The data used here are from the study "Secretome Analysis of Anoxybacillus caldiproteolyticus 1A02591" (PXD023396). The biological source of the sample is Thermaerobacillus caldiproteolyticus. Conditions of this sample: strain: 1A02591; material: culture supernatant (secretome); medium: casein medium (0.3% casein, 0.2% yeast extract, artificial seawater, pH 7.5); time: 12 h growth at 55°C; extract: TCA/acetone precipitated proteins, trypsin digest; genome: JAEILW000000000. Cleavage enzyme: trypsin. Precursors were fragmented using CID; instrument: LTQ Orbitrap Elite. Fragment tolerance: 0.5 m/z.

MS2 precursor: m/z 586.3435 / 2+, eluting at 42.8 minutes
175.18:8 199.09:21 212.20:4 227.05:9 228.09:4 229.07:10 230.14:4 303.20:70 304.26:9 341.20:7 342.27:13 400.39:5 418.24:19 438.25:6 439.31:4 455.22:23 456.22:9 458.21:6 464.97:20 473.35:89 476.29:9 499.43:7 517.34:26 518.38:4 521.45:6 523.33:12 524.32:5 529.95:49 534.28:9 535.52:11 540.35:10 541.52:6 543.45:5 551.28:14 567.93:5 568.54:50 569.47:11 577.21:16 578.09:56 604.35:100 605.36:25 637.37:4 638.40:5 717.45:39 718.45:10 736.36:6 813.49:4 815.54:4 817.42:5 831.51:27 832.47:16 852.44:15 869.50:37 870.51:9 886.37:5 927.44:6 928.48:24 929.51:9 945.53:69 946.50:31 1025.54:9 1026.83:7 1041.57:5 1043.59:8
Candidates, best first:
1) ILNNLSVDRK - confident
Modified residues: none | Mass error: +0.3 ppm | Intensity explained: 78% | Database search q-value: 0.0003 | Observed mass: 1170.672 Da | Residues the ladder does not order: none
Peak annotations:
303.20  y2
418.24  y3
517.34  y4
604.35  y5
717.45  y6
831.51  y7
945.53  y8
473.35  y8 2+
529.95  y9 2+
227.05  b2
341.20  b3
455.22  b4
568.54  b5
869.50  b8
1025.54  b9
813.49  y7-H2O
927.44  y8-H2O
928.48  y8-NH3
1041.57  y9-NH3
438.25  b4-NH3
551.28  b5-NH3
637.37  b6-H2O
638.40  b6-NH3
736.36  b7-H2O
852.44  b8-NH3
199.09  a2
540.35  a5
577.21  precursor-H2O 2+
456.22  b4 13C
518.38  y4 13C
569.47  b5 13C
605.36  y5 13C
718.45  y6 13C
832.47  y7 13C
870.51  b8 13C
929.51  y8-NH3 13C
946.50  y8 13C